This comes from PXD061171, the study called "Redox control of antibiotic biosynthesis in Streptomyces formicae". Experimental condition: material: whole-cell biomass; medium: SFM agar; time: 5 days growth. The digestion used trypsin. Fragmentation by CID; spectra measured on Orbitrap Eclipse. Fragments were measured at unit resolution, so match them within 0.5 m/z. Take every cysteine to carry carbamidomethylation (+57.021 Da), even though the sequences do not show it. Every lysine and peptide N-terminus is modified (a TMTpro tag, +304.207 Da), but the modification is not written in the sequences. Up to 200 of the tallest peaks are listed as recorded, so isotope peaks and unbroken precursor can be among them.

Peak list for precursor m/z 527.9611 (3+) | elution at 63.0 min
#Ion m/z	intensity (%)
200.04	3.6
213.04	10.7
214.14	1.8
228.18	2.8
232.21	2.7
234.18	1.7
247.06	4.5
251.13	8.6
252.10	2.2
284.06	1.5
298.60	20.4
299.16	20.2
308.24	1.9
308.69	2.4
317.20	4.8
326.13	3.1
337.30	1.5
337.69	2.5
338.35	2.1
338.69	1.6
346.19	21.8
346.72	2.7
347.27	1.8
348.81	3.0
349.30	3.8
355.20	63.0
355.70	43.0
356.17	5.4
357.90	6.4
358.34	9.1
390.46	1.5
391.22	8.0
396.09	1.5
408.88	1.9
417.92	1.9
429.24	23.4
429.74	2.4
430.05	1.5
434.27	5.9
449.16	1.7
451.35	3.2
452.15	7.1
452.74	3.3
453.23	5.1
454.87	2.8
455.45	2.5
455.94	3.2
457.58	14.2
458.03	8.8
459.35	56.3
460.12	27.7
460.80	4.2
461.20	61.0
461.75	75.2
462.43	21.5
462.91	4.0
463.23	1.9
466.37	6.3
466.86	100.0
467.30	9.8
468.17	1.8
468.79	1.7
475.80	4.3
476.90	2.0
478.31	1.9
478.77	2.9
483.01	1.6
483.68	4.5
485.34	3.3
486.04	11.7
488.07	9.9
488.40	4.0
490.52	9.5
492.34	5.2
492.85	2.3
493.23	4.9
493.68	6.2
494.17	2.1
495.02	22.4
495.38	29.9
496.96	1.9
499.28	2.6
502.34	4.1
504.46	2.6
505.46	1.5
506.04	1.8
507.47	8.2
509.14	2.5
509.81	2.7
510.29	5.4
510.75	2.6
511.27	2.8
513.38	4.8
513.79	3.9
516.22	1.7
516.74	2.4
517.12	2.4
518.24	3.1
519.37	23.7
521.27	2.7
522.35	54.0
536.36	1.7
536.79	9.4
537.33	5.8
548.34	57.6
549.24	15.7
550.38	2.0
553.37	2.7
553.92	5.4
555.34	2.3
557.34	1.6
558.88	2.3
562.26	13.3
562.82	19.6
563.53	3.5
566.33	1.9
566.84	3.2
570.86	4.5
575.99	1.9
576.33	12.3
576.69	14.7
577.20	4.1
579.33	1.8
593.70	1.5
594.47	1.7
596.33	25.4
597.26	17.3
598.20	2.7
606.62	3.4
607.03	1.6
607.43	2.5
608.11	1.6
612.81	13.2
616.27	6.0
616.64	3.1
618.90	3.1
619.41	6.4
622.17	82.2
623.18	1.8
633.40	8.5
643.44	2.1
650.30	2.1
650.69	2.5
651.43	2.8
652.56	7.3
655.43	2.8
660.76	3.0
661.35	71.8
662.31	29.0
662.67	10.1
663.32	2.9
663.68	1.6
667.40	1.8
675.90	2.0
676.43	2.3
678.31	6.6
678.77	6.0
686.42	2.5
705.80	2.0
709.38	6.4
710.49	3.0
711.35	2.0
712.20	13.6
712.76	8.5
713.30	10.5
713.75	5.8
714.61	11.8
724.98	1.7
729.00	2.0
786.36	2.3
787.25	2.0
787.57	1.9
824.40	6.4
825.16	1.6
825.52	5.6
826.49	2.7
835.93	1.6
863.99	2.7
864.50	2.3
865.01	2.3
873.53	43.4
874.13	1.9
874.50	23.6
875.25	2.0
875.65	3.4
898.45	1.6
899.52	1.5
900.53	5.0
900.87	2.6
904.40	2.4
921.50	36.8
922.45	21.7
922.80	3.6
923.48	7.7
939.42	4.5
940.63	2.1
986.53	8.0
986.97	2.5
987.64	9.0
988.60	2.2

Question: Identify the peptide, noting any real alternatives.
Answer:
1. ENIPDLHLNGR (firm, 99%)

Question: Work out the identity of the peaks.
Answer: y2 at 232.21, y5++ at 298.60, y3 at 346.19, y6++ at 355.20, b1 at 434.27, y4 at 459.35, y8++ at 461.20, precursor-H2O+++ at 522.35, b2 at 548.34, b2 13C at 549.24, b7++ at 562.26, y5 at 596.33, a3 at 633.40, b3 at 661.35, b3 13C at 662.31, y6 at 709.38, y6 13C at 710.49, y7 at 824.40, b5 at 873.53, y8 at 921.50, y8 13C at 922.45, b6 at 986.53

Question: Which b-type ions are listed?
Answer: b1, b2, b3, b5, b6 and b7.

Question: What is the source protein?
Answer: Metal-dependent hydrolases of the beta-lactamase superfamily III (KY5_3046c, A0A291Q9F6), residues 189 to 199.